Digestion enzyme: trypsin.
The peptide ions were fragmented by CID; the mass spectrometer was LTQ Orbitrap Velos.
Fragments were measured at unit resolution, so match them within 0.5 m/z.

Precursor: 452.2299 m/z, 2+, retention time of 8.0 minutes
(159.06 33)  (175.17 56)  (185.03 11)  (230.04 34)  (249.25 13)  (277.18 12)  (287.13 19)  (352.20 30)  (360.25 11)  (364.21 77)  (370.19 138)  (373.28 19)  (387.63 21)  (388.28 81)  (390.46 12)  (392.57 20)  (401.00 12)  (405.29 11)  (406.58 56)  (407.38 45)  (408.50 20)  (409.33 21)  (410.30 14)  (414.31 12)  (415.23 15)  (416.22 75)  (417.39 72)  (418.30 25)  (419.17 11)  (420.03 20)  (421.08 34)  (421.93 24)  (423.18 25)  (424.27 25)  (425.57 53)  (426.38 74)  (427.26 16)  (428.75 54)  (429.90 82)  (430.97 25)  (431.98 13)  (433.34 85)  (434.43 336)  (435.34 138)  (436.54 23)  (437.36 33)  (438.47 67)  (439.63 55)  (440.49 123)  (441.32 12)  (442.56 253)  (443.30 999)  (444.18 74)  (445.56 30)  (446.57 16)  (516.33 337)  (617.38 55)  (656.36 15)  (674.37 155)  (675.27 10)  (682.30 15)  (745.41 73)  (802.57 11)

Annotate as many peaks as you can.
ion	m/z
b2	159.06
b3	230.04
b5-H2O	370.19
b5	388.28
precursor-H2O(2+)	443.30
y5	516.33
y6	617.38
y7	674.37
y7 isotope	675.27
y8	745.41

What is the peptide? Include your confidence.
TGAGTPSQGK, probability 99%

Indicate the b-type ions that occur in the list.
b2, b3 and b5.

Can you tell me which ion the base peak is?
At m/z 443.30: precursor-H2O(2+), corresponding to the whole peptide after loss of water.

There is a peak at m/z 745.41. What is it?
The signal at m/z 745.41 corresponds to y8, namely the last 8 residues (AGTPSQGK), charge 1+.